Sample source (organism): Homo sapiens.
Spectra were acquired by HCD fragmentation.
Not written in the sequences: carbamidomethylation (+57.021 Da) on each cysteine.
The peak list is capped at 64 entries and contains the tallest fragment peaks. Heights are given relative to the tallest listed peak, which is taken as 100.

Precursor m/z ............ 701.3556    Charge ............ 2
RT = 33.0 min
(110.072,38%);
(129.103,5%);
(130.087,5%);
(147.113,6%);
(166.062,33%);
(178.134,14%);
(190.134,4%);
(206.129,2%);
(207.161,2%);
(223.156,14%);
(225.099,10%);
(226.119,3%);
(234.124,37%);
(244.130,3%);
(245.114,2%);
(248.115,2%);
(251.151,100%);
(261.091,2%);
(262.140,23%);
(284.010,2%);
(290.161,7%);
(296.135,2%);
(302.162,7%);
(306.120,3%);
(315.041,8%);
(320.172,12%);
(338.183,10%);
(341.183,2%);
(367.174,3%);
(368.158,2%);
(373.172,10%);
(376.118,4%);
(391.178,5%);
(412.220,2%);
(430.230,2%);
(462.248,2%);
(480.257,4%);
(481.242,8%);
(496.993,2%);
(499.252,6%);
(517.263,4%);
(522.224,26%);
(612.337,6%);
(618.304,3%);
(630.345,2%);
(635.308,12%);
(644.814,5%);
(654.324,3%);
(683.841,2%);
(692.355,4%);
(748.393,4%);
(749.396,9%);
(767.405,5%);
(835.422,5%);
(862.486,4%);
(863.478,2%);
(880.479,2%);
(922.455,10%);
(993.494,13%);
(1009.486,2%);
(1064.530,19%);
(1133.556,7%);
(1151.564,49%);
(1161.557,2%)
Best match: IHSAASSLIMEDK
Certainty: 0.99
Observed mass: 1400.697 Da
Fragment ions: 147.113 [y1], 262.140 [y2], 522.224 [y4], 635.308 [y5], 748.393 [y6], 835.422 [y7], 922.455 [y8], 993.494 [y9], 1064.530 [y10], 1151.564 [y11], 644.814 [y12^2], 251.151 [b2], 338.183 [b3], 480.257 [b5], 654.324 [b7], 767.405 [b8], 129.103 [y1-H2O], 130.087 [y1-NH3], 244.130 [y2-H2O], 245.114 [y2-NH3], 373.172 [y3-H2O], 1133.556 [y11-H2O], 320.172 [b3-H2O], 462.248 [b5-H2O], 749.396 [b8-H2O], 862.486 [b9-H2O], 223.156 [a2], 692.355 [p-H2O^2], 225.099 [int(HS)], 261.091 [int(ME)], 296.135 [int(HSA)], 367.174 [int(HSAA)], 376.118 [int(MED)], 110.072 [Imm-H]